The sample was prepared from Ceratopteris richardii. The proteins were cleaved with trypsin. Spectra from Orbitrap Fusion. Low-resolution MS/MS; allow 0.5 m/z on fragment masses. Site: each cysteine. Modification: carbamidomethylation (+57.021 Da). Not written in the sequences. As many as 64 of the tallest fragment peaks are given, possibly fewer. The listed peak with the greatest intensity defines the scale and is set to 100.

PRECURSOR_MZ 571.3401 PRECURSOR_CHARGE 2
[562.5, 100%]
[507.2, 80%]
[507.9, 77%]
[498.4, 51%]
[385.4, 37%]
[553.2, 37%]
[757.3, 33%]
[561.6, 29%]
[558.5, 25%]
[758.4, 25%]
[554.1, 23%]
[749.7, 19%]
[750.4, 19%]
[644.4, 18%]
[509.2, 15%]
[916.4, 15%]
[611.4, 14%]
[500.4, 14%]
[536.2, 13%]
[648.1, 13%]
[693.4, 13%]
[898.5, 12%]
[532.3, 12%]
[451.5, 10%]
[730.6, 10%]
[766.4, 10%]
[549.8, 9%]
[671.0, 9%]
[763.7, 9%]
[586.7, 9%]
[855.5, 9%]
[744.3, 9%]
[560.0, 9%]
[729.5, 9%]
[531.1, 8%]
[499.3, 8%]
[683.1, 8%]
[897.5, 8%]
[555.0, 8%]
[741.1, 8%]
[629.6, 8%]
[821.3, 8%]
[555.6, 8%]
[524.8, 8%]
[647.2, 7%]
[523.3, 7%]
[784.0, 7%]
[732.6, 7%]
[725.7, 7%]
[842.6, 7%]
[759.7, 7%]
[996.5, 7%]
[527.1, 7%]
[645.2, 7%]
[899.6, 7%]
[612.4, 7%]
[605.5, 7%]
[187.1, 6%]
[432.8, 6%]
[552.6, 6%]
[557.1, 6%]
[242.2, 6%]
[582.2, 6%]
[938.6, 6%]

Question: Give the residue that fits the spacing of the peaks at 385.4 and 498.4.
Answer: gap=113.0; residue=leucine or isoleucine (L/I); residue mass=113.1

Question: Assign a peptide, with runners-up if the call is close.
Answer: GAPTGFIIPIR
Est. probability: 0.99

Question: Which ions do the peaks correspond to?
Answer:
p-H2O 2+ 562.5
y9 2+ 507.2
y4 498.4
y3 385.4
b8 757.3
b7 644.4
y8 916.4
y5 611.4
y8-H2O 898.5
b6 531.1
y4 M+1 499.3
y9-NH3 996.5
b7 M+1 645.2
y5 M+1 612.4

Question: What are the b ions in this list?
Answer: b6, b7 and b8.

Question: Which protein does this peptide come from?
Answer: formate--tetrahydrofolate ligase (KP509_34G019000, A0A8T2QIR7), residues 579 to 589.

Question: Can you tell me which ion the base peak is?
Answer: m/z 562.5 represents p-H2O 2+, namely the whole peptide after loss of water.

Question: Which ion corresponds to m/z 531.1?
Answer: mz=531.1; ion=b6; description=the first 6 residues (GAPTGF), charge 1+